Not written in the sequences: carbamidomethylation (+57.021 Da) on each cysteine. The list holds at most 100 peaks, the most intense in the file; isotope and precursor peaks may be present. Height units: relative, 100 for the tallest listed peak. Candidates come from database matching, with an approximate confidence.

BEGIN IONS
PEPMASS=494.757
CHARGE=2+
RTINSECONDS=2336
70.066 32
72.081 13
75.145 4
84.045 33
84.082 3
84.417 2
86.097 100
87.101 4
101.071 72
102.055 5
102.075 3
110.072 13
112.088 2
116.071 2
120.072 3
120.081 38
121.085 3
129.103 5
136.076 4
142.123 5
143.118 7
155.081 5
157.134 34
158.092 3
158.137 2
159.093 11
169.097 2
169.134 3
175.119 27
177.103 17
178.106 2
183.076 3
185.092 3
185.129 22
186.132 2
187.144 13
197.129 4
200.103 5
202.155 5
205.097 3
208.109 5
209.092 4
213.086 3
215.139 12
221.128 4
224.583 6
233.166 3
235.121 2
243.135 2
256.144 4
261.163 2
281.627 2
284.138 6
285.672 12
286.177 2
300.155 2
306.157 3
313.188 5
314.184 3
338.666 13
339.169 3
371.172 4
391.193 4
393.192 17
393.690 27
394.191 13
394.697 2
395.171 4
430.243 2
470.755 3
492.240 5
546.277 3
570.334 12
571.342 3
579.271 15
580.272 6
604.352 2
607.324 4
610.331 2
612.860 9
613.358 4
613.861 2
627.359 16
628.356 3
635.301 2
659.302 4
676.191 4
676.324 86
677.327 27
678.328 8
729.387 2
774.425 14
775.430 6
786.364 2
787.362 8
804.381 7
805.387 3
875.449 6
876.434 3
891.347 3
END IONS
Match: LAQPWSMR - 0.99
Elemental formula: C44H69N13O11S | Calculated mass: 987.4960 Da | Intensity explained: 64% | Bond coverage: 6 of 7 | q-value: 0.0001 | Measured neutral mass: 987.499 Da | Order taken from the database: L1-A2
Assigned peaks: 175.12 = y1; 306.16 = y2; 393.19 = y3; 579.27 = y4; 676.32 = y5; 338.67 = y5++; 804.38 = y6; 185.13 = b2; 313.19 = b3; 158.09 = y1-NH3; 281.63 = y4-NH3++; 659.30 = y5-NH3; 786.36 = y6-H2O; 787.36 = y6-NH3; 393.69 = y6-H2O++; 157.13 = a2; 200.10 = int AQ; 256.14 = int PW-CO; 284.14 = int PW; 371.17 = int PWS; 70.07 = P immonium; 84.05 = Q-NH3 immonium; 86.10 = L/I immonium; 101.07 = Q immonium; 112.09 = R-NH3 immonium; 159.09 = W immonium; 87.10 = L/I immonium iso1; 102.08 = Q immonium iso1; 158.14 = a2 iso1; 186.13 = b2 iso1; 339.17 = y5++ iso1; 394.19 = y6-H2O++ iso1; 580.27 = y4 iso1; 677.33 = y5 iso1; 678.33 = y5 iso2; 805.39 = y6 iso1

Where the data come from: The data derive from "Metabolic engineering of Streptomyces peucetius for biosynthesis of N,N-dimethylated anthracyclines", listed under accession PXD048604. Sample from Streptomyces peucetius subsp. caesius. Protein digestion was performed with trypsin. Tandem mass spectra were obtained on Q Exactive HF by means of HCD fragmentation.